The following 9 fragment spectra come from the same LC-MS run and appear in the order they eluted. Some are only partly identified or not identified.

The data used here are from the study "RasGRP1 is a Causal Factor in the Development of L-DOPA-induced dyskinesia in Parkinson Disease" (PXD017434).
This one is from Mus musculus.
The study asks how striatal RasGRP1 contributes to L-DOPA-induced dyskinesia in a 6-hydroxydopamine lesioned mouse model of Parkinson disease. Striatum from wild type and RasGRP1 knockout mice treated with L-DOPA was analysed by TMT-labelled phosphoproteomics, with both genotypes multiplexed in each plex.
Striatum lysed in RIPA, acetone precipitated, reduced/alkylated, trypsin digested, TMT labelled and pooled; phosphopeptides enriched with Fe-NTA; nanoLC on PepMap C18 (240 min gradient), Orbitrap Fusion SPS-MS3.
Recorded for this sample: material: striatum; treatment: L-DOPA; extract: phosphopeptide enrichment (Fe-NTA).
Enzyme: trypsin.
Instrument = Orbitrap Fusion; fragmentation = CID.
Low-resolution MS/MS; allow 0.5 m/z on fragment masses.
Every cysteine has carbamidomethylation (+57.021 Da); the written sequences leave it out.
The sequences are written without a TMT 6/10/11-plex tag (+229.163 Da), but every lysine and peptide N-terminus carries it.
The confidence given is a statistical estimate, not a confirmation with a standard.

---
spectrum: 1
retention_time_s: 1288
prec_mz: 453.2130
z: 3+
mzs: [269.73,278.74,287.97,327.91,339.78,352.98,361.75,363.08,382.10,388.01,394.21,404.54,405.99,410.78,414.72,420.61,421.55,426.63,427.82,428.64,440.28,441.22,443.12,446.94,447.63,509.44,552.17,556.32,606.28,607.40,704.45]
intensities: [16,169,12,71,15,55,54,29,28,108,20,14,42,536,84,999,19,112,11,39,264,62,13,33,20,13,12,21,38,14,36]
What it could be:
  RTS[Phospho]PS[Phospho]PPAR, probability 80%
  RT[Phospho]SPS[Phospho]PPAR, probability 10%
Source protein: Coiled-coil domain-containing protein 177 (Ccdc177, Q3UHB8) | Residues: 207-215
Assigned peaks (first sequence): 278.74 = b3-H3PO4 2+, 352.98 = y6 2+, 410.78 = b5-H3PO4 2+, 420.61 = prec-H3PO4 3+, 440.28 = y4, 441.22 = y4 M+1, 556.32 = b3-H3PO4, 606.28 = y6-H3PO4, 704.45 = y6

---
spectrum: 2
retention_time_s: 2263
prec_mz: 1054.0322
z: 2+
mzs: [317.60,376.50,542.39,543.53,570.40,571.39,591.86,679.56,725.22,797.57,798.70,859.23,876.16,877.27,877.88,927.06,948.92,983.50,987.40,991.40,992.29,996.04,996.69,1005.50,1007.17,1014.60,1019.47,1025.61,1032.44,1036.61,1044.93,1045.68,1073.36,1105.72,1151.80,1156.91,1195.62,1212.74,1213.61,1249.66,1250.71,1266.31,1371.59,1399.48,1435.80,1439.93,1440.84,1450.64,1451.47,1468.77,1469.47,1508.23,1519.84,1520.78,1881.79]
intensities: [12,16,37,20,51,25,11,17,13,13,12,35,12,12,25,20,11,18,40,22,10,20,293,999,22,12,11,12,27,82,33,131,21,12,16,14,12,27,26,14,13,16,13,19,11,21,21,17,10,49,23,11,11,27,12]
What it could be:
  SRS[Phospho]PGTPAGEGSGSPPK, probability 65%
  SRSPGT[Phospho]PAGEGSGSPPK, probability 25%
  S[Phospho]RSPGTPAGEGSGSPPK, probability 10%
Source protein: Alpha-adducin (Add1, Q9QYC0) | Residues: 353-369
Assigned peaks (first sequence): 542.39 = b3-H3PO4, 570.40 = y3, 571.39 = y3 M+1, 797.57 = b6-H3PO4, 987.40 = y8, 1005.50 = prec-H3PO4 2+, 1151.80 = b10-H3PO4, 1212.74 = y11, 1213.61 = y11 M+1, 1249.66 = b10, 1250.71 = b10 M+1, 1439.93 = b14-H3PO4, 1440.84 = b14-H3PO4 M+1, 1520.78 = b14-NH3

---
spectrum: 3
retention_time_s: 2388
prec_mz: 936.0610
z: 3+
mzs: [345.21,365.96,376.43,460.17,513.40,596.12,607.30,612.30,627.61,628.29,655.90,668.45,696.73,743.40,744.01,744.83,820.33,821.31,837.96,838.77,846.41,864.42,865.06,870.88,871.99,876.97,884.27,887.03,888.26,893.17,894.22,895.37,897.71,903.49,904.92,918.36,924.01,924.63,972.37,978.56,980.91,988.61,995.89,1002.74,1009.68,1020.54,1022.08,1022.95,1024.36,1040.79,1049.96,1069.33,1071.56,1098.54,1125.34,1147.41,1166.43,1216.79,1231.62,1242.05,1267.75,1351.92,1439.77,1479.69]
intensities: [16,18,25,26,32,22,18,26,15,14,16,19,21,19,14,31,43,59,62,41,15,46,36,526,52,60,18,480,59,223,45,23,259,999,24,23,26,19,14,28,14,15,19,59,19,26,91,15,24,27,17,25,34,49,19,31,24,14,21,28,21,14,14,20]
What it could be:
  DDS[Phospho]HSAEDS[Phospho]EDEKDDHK, probability 75%
  DDSHS[Phospho]AEDS[Phospho]EDEKDDHK, probability 15%
  DDS[Phospho]HS[Phospho]AEDSEDEKDDHK, probability 5%
Source protein: Nuclear ubiquitous casein and cyclin-dependent kinase substrate 1 (Nucks1, Q80XU3) | Residues: 71-87
Assigned peaks (first sequence): 376.43 = y1, 460.17 = b2, 513.40 = y2, 903.49 = prec-H3PO4 3+, 978.56 = y12 2+, 1022.08 = y13 2+, 1040.79 = b14-H3PO4 2+, 1098.54 = b15-H3PO4 2+, 1147.41 = b15 2+, 1166.43 = b8, 1231.62 = y16 2+

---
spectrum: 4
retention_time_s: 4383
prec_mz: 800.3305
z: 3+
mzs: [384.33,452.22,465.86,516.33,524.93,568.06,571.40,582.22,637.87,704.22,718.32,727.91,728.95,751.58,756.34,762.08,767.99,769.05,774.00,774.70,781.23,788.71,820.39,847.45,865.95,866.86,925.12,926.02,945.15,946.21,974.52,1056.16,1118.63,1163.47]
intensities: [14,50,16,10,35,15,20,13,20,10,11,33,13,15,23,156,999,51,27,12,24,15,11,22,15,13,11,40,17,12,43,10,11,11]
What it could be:
  SQGS[Phospho]FEYQDTQDHDYGGR, probability 75%
  S[Phospho]QGSFEYQDTQDHDYGGR, probability 10%
Source protein: Protein bassoon (Bsn, O88737) | Residues: 1233-1250
Assigned peaks (first sequence): 452.22 = y4, 524.93 = y9 2+, 571.40 = b4-H3PO4, 727.91 = y12 2+, 767.99 = prec-H3PO4 3+, 847.45 = b6-H3PO4, 974.52 = b14 2+

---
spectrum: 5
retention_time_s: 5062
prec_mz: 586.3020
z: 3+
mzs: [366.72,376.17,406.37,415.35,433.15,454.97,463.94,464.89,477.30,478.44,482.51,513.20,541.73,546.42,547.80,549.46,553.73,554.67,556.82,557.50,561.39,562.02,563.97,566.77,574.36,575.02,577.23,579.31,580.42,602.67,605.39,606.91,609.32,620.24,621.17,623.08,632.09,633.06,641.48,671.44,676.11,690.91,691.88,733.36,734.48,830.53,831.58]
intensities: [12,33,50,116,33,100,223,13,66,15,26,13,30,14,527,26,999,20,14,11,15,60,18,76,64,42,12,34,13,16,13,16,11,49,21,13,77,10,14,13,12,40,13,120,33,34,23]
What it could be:
  EFTGS[Phospho]PPPSATK, probability 90%
  EFT[Phospho]GSPPPSATK, probability 10%
Error: -0.5 ppm | Source protein: TBC1 domain family member 5 (Tbc1d5, Q80XQ2) | Residues: 574-585
Assigned peaks (first sequence): 376.17 = y1, 415.35 = y6 2+, 454.97 = y7-H2O 2+, 463.94 = y7 2+, 477.30 = y2, 478.44 = y2 M+1, 553.73 = prec-H3PO4 3+, 579.31 = a3, 733.36 = b5-H3PO4, 734.48 = b5-H3PO4 M+1, 830.53 = b6-H3PO4, 831.58 = b6-H3PO4 M+1

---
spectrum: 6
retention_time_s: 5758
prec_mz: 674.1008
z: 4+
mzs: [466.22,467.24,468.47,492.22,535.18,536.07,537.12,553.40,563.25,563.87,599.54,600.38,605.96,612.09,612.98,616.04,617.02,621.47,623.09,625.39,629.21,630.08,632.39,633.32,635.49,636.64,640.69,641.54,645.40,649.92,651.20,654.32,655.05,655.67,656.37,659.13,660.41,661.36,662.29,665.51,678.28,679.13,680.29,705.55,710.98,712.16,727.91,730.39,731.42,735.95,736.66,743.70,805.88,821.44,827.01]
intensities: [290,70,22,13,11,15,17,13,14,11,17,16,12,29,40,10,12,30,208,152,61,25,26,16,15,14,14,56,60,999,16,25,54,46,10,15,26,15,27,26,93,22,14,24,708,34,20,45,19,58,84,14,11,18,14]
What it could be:
  KPLSVSPSTDGLRS[Phospho]PS[Phospho]PPPR, probability 75%
  KPLSVS[Phospho]PSTDGLRSPS[Phospho]PPPR, probability 5%
Assigned peaks (first sequence): 466.22 = y4, 467.24 = y4 M+1, 623.09 = b14-H3PO4 3+, 632.39 = y6-H3PO4, 649.92 = prec-H3PO4 4+, 678.28 = b9 2+, 710.98 = b16-H3PO4 3+, 730.39 = y6, 731.42 = y6 M+1, 735.95 = b10 2+

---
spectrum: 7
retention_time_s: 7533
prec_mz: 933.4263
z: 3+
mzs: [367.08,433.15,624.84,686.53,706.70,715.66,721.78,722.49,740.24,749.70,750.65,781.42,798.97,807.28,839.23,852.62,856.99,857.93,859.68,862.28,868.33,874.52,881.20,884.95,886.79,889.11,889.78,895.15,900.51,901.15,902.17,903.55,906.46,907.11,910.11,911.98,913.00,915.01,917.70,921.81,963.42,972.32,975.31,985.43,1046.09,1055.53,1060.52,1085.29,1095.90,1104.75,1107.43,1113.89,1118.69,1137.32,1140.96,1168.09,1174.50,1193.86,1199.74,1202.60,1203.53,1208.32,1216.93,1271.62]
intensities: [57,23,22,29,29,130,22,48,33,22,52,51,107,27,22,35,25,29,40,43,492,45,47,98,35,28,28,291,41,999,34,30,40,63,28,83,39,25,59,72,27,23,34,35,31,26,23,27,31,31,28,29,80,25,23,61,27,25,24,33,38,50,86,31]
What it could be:
  HPS[Phospho]IETLDS[Phospho]PTGSHVEWCK, probability 80%
  HPSIET[Phospho]LDS[Phospho]PTGSHVEWCK, probability 10%
Source protein: Phosphatidylinositol-3-phosphate phosphatase MTMR1 (Mtmr1, Q9Z2C4) | Residues: 45-63
Assigned peaks (first sequence): 715.66 = y10 2+, 798.97 = y11 2+, 901.15 = prec-H3PO4 3+, 963.42 = y14 2+, 1202.60 = b8, 1216.93 = y18 2+, 1271.62 = b9-H3PO4

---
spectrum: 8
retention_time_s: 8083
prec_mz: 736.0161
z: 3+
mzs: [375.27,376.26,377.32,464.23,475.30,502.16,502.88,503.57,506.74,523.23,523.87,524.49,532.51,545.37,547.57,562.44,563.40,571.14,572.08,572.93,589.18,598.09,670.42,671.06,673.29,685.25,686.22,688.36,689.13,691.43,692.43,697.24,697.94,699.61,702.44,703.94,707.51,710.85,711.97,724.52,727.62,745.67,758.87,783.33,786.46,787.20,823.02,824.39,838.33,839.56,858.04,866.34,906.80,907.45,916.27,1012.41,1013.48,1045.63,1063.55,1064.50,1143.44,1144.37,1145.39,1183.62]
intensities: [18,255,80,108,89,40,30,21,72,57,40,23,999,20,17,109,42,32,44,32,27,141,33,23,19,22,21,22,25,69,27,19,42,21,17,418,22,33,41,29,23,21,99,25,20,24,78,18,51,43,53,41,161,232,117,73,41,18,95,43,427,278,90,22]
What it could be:
  GACS[Phospho]TPEMPQFESVK, probability 50%
  GACST[Phospho]PEMPQFESVK, probability 45%
Source protein: Band 4.1-like protein 1 (Epb41l1, Q9Z2H5) | Residues: 681-695
Assigned peaks (first sequence): 376.26 = y1, 377.32 = y1 M+1, 475.30 = y2, 506.74 = b7 2+, 532.51 = y7 2+, 562.44 = y3, 563.40 = y3 M+1, 598.09 = y8 2+, 685.25 = b4, 688.36 = b5-H3PO4, 691.43 = y4, 692.43 = y4 M+1, 710.85 = y10 2+, 823.02 = b12 2+, 906.80 = b14-H2O 2+, 1012.41 = b7, 1013.48 = b7 M+1, 1063.55 = y7, 1064.50 = y7 M+1, 1143.44 = b8, 1144.37 = b8 M+1

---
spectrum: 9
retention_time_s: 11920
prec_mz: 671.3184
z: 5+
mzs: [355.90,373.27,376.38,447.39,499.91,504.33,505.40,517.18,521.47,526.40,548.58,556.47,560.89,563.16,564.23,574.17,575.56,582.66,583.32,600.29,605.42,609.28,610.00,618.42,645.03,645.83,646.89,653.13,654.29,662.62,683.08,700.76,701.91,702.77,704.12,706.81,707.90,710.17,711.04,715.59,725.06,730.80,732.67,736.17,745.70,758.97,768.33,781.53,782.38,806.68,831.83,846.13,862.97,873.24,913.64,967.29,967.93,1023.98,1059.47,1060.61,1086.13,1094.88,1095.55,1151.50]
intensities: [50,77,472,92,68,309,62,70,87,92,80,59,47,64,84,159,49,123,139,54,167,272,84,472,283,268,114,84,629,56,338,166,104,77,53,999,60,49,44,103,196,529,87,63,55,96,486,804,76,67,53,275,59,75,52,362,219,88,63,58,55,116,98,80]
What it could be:
  SEPSS[Phospho]PDHGSSAIEQDLAALDAEMTQK, probability 70%
  SEPS[Phospho]SPDHGSSAIEQDLAALDAEMTQK, probability 20%
  SEPSSPDHGS[Phospho]SAIEQDLAALDAEMTQK, probability 5%
  S[Phospho]EPSSPDHGSSAIEQDLAALDAEMTQK, probability 5%
Assigned peaks (first sequence): 376.38 = y1, 504.33 = y2, 505.40 = y2 M+1, 526.40 = y7 2+, 605.42 = y3, 618.42 = y9 2+, 725.06 = b12 2+, 732.67 = b13-H3PO4 2+, 781.53 = b13 2+, 846.13 = b14 2+, 967.29 = b16 2+, 1023.98 = b17 2+, 1059.47 = b18 2+, 1151.50 = b20 2+